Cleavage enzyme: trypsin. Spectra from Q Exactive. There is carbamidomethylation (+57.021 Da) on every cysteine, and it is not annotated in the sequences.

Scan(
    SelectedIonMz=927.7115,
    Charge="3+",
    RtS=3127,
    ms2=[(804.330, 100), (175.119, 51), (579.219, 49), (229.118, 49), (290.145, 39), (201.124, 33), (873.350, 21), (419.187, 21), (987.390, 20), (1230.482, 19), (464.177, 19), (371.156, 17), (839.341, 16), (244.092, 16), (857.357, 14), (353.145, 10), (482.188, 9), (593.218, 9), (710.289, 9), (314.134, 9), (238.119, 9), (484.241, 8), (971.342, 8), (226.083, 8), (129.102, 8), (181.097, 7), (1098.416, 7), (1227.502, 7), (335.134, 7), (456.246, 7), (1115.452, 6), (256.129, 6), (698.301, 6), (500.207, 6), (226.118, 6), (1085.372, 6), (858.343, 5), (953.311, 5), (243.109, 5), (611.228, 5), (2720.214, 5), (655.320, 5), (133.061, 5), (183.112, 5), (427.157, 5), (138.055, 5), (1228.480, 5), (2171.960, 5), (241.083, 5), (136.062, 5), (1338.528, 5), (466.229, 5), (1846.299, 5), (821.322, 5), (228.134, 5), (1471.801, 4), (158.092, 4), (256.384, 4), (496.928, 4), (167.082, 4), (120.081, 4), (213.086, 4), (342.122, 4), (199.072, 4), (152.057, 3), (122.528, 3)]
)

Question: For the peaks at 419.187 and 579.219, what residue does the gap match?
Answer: Spacing 160.032 -> cysteine (C) with carbamidomethylation, residue mass 160.031.

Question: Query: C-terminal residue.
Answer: That is arginine (R).

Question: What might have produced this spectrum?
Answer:
- VEEDGPTEGPTDILDQNS(ph)PQCEDR, 0.99

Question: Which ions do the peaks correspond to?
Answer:
175.119: y1+
290.145: y2+
419.187: y3+
579.219: y4+
804.330: y6+
1085.372: y8+
229.118: b2+
857.357: b8+
1227.502: b12+
158.092: y1-NH3+
873.350: y7-H3PO4+
953.311: y7-H2O+
987.390: y8-H3PO4+
1115.452: y9-H3PO4+
1230.482: y10-H3PO4+
839.341: b8-H2O+
201.124: a2+
226.118: internal-PQ
238.119: internal-GPT-H2O
243.109: internal-QN
244.092: internal-DQ
256.129: internal-GPT
314.134: internal-PTD
371.156: internal-DGPT

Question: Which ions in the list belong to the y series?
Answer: y1, y2, y3, y4, y6 and y8.

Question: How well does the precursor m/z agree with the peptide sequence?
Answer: Computed m/z 927.7113, giving +0.2 ppm error.